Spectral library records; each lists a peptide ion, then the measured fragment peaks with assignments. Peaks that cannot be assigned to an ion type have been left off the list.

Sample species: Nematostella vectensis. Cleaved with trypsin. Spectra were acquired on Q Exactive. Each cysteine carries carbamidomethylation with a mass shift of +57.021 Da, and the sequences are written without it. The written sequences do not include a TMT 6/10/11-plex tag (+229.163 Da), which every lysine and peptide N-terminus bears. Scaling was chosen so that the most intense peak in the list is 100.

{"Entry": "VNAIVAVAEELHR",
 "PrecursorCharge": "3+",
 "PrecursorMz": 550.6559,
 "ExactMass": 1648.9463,
 "ms2": [[102.055, 4, "immonium E"], [110.071, 15, "immonium H"], [112.087, 2, "immonium R-NH3"], [143.117, 17, "VA-CO internal"], [158.092, 3, "y1-NH3"], [171.112, 14, "VA internal"], [173.091, 4, "AE-CO internal"], [175.118, 35, "y1"], [201.086, 6, "AE internal"], [230.169, 6, "whole tag"], [242.149, 1, "AVA internal"], [251.149, 3, "LH internal"], [259.091, 1, "EE internal"], [295.150, 8, "y2-NH3"], [301.242, 3, "a1"], [312.176, 9, "y2"], [329.237, 6, "b1"], [330.128, 4, "AEE internal"], [380.190, 1, "ELH internal"], [408.233, 2, "y3-NH3"], [425.260, 15, "y3"], [443.280, 23, "b2"], [486.322, 18, "a3"], [514.317, 100, "b3"], [536.292, 3, "y4-H2O"], [554.302, 16, "y4"], [599.405, 15, "a4"], [627.400, 89, "b4"], [665.334, 7, "y5-H2O"], [683.344, 20, "y5"], [698.472, 1, "a5"], [726.468, 46, "b5"], [736.371, 2, "y6-H2O"], [737.356, 3, "y6-NH3"], [754.380, 51, "y6"], [797.504, 31, "b6"], [836.424, 2, "y7-NH3"], [853.448, 21, "y7"], [896.573, 3, "b7"], [924.485, 24, "y8"], [1023.554, 10, "y9"]]}
ID confidence: almost certain